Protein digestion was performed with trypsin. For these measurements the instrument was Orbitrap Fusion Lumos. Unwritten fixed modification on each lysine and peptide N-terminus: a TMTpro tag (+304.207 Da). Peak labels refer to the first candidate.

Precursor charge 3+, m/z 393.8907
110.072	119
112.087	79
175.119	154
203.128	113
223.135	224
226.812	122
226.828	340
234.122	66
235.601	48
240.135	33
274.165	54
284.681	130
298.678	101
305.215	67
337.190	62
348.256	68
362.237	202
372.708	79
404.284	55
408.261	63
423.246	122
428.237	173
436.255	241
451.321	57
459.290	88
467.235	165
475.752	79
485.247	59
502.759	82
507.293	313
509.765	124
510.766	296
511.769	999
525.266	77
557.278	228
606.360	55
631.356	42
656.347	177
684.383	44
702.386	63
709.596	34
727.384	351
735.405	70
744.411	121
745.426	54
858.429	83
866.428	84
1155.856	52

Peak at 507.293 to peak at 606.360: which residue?
A gap of 99.067 fits valine (V), residue mass 99.068.

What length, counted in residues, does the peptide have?
Number of residues: 7.

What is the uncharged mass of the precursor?
Neutral mass: 1178.650 Da; formula: (m/z − 1.00728) × 3.

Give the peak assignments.
mz,ion
727.384,y6-17
507.293,b2
436.255,b1
557.278,y4-17
223.135,y3^2
656.347,y5-17
428.237,y3-17
175.119,y1
744.411,y6
112.087,Imm-R-17
372.708,y6^2
735.405,b4
305.215,intact tag
408.261,a1
337.190,y5^2
606.360,b3

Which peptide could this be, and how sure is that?
MAVQ(deam)NRR (prob. 98%)

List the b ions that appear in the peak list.
b1, b2, b3 and b4.